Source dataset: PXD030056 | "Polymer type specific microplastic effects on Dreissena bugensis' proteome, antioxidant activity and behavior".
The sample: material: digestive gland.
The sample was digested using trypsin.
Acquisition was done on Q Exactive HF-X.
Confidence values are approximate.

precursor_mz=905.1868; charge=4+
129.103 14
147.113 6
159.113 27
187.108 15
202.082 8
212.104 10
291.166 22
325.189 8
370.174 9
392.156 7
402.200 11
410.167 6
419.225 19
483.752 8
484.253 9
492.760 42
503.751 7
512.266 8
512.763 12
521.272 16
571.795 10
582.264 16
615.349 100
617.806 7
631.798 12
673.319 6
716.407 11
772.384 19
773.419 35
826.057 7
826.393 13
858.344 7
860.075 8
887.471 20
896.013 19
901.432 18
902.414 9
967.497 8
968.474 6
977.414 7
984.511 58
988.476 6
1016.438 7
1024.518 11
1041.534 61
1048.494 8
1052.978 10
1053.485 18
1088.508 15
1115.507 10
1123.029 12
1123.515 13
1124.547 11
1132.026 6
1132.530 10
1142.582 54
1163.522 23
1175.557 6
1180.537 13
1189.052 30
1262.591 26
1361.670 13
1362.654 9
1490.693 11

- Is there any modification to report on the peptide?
  None.

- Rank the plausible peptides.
  1. SVGDGEKVEFDVVEGEKGNEASNVTGPNGTPVQGSK: 99%

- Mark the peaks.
  y_1 +K 147.11, y_3 +GS 291.17, y_4 +Q 419.23, y_6 +PV 615.35, y_8 +GT 773.42, y_9 +N 887.47, y_10 +P 984.51, y_10^2+ 492.76, y_11 +G 1041.53, y_11^2+ 521.27, y_12 +T 1142.58, y_12^2+ 571.80, b_2 +SV 187.11, b_7 673.32, b_8 +V 772.38, b_9 +E 901.43, b_10 +F 1048.49, b_11 +D 1163.52, b_11^2+ 582.26, b_12 +V 1262.59, b_12^2+ 631.80, b_13 +V 1361.67, b_14 +E 1490.69, b_19^2+ 988.48, b_20^2+ +E 1052.98, b_21^2+ +A 1088.51, b_22^2+ +S 1132.03, b_23^2+ +N 1189.05, b_24^3+ +V 826.06, y_1-18 129.10, y_4-17 402.20, y_10-17 967.50, y_10-18^2+ 483.75, y_10-17^2+ 484.25, y_11-17 1024.52, y_11-18^2+ 512.27, y_11-17^2+ 512.76, b_22-18^2+ 1123.03, b_22-17^2+ 1123.52, b_23-17^2+ 1180.54, a_2 159.11, SN internal 202.08, PN internal 212.10, PVQ internal 325.19, TGPN internal 370.17, b_24^3+ 13C 826.39, b_20^2+ 13C 1053.49, b_22^2+ 13C 1132.53

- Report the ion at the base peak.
  The signal at m/z 615.349 corresponds to y_6, namely the last 6 residues (PVQGSK), charge 1+.

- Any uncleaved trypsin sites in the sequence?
  2 in total, after K7 and K17.